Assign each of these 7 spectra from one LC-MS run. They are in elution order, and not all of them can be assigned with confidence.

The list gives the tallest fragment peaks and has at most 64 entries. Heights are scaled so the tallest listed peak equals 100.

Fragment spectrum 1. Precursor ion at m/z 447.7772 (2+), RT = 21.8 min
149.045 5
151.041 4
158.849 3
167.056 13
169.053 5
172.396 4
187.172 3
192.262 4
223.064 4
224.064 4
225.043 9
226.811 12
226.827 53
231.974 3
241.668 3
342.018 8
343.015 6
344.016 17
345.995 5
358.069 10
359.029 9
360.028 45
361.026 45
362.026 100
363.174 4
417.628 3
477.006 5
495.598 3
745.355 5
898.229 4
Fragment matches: no ion series assigned
Best candidate: none found

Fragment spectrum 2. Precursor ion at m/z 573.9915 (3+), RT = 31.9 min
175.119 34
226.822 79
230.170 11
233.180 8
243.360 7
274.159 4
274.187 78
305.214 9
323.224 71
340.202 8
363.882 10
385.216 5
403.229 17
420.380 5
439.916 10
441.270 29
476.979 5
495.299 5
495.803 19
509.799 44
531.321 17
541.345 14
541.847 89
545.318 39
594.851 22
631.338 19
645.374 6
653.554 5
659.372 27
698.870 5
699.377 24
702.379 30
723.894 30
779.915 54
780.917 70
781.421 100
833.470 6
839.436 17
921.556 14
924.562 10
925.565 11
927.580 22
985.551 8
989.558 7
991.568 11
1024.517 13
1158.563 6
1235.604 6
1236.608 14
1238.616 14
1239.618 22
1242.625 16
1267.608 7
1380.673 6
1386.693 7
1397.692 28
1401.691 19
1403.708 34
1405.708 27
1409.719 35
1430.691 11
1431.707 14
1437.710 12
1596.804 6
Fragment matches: no ion series assigned
Best candidate: unknown

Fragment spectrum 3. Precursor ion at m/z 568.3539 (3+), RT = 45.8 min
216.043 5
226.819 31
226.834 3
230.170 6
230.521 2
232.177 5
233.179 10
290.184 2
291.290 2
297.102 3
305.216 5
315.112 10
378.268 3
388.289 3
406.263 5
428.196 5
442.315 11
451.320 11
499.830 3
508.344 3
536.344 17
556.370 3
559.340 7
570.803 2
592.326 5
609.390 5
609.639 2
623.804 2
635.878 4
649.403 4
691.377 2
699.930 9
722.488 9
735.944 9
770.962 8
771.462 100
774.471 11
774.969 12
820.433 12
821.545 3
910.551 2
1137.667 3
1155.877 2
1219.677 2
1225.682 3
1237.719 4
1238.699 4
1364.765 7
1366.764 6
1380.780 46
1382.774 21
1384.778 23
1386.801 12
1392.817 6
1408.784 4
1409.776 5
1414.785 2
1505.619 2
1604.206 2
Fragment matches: 451.320 = y1 +K[+304.2071]; 442.315 = y2²⁺ +K[+304.2071]; 499.830 = y3²⁺ +D; 556.370 = y4²⁺ +L; 649.403 = y6²⁺ +GE; 406.263 = b1 +[+304.2071]-T; 592.326 = b3 +GE; 820.433 = b5 +LD; 378.268 = a1; 305.216 = intact tag
Best candidate: [+304.2071]-TGELDK[+304.2071]K[+304.2071], 80%

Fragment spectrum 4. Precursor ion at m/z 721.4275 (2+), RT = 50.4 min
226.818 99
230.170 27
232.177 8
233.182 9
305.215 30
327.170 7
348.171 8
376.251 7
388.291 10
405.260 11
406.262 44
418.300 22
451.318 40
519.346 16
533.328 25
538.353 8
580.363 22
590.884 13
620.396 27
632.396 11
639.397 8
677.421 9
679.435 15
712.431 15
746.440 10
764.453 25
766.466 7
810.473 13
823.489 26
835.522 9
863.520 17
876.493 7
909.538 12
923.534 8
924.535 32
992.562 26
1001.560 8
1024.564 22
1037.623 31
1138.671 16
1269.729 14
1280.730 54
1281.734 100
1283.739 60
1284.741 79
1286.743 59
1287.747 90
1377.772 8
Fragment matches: 451.318 = y1 +K[+304.2071]; 538.353 = y2 +S; 639.397 = y3 +T; 810.473 = y5 +NG; 909.538 = y6 +V; 1024.564 = y7 +D; 418.300 = b1 +[+304.2071]-I; 533.328 = b2 +D; 632.396 = b3 +V; 746.440 = b4 +N; 712.431 = prec-H2O²⁺; 305.215 = intact tag
Best candidate: [+304.2071]-IDVNGTSK[+304.2071], 95%

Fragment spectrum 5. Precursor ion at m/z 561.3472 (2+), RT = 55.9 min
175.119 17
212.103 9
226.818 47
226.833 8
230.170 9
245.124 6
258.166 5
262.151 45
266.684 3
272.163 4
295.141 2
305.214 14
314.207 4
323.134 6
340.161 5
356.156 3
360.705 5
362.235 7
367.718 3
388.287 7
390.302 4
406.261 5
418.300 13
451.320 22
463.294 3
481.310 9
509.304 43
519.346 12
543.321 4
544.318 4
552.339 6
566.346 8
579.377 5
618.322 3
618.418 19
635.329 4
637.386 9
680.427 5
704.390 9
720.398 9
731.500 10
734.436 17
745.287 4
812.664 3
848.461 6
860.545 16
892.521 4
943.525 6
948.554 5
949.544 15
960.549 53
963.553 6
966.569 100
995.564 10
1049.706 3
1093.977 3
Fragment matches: 175.119 = y1 +R; 262.151 = y2 +S; 704.390 = y6; 418.300 = b1 +[+304.2071]-I; 519.346 = b2 +T; 618.418 = b3 +V; 731.500 = b4 +I; 860.545 = b5 +E; 245.124 = y2-NH3; 390.302 = a1; 552.339 = prec-H2O²⁺; 314.207 = TVI internal; 305.214 = intact tag
Best candidate: [+304.2071]-ITVIESR, 90%
Likely interfering peptide: [+304.2071]-GFPNQVPADK[+304.2071] (3+, m/z 560.99): 451.320 = y1; 509.304 = b2; 566.346 = y2; 637.386 = y3; 720.398 = b4; 734.436 = y4; 848.461 = b5

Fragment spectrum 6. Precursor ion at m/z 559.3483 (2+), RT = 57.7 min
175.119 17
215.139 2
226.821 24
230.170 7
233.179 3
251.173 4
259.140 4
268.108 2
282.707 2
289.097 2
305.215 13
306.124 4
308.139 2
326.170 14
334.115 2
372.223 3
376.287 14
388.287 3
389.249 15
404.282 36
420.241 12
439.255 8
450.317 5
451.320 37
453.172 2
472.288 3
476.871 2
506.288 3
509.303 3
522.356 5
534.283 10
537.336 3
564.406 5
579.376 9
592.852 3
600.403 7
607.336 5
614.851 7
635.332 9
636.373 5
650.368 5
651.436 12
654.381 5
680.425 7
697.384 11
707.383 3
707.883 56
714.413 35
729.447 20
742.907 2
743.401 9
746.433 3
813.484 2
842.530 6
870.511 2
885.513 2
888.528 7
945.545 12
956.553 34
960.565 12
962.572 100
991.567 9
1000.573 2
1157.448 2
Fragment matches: 175.119 = y1 +R; 389.249 = y3 +LT; 714.413 = y6 +PVE; 404.282 = b1 +[+304.2071]-V; 600.403 = b3 +PV; 729.447 = b4 +E; 842.530 = b5 +L; 259.140 = y2-NH3; 372.223 = y3-NH3; 697.384 = y6-NH3; 376.287 = a1; 326.170 = PVE internal; 439.255 = PVEL internal; 305.215 = intact tag
Best candidate: [+304.2071]-VPVELTR, 55%

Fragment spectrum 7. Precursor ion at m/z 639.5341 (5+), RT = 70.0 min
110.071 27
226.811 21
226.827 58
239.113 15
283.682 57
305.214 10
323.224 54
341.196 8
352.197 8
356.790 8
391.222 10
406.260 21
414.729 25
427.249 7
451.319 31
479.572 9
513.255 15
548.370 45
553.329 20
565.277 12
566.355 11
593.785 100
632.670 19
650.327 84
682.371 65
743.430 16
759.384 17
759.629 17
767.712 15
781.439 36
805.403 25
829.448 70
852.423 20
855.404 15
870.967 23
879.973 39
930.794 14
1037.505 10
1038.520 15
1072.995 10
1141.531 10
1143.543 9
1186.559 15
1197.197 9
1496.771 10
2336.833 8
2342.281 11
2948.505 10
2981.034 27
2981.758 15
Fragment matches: no ion series assigned
Best candidate: no confident match

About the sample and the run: The origin of the sample is Bdellovibrio bacteriovorus HD100. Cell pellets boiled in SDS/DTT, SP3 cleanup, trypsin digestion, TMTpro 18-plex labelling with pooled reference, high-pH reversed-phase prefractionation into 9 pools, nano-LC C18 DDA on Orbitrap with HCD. Experimental condition: strain: HD100 and K-12 MG1655; material: cell pellet; genotype: wild type; medium: Ca/HEPES buffer. Peptides were produced with trypsin as the protease. Measurements were performed with Orbitrap Fusion Lumos as the instrument.